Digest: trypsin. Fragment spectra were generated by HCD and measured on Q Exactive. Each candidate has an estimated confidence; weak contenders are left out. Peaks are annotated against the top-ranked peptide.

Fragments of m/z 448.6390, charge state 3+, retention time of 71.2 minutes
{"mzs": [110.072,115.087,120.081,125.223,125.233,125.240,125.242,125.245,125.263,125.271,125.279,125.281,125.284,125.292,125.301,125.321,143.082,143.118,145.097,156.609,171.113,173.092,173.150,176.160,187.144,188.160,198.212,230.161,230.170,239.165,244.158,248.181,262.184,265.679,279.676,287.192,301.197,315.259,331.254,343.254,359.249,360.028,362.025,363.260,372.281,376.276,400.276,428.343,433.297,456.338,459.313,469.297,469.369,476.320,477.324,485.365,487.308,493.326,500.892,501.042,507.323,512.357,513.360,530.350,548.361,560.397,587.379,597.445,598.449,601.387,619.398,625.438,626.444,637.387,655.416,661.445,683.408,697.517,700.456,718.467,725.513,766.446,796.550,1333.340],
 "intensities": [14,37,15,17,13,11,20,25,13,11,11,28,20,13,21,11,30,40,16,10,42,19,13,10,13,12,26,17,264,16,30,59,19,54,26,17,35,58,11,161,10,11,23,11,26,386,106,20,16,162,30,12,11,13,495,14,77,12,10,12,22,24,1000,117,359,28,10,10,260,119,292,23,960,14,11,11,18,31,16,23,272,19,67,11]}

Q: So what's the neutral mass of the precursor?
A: 1342.895 Da; that is (m/z − 1.00728) times 3.

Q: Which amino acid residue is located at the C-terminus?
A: K, lysine.

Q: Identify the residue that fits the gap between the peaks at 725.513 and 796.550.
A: Delta = 71.037; match: alanine (A) (residue mass 71.037).

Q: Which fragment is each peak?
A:
ion	m/z
y1	376.276
y2	477.324
y2++	239.165
y3	548.361
y4	619.398
y5	718.467
b1	343.254
b2	456.338
b3	513.360
b4	626.444
b5	725.513
b6	796.550
y1-NH3	359.249
y2-H2O	459.313
y2-H2O++	230.161
y3-H2O	530.350
y3-H2O++	265.679
y4-H2O	601.387
y4-H2O++	301.197
y5-H2O	700.456
a1	315.259
a2	428.343
a3	485.365
a4	598.449
a5	697.517
internal AA-CO	115.087
internal AA	143.082
internal LG-CO	143.118
internal AT-CO	145.097
internal LG	171.113
internal AT	173.092
tag ion	230.170

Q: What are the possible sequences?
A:
1) (+229.16)-LLGIVAATK(+229.16) (firm)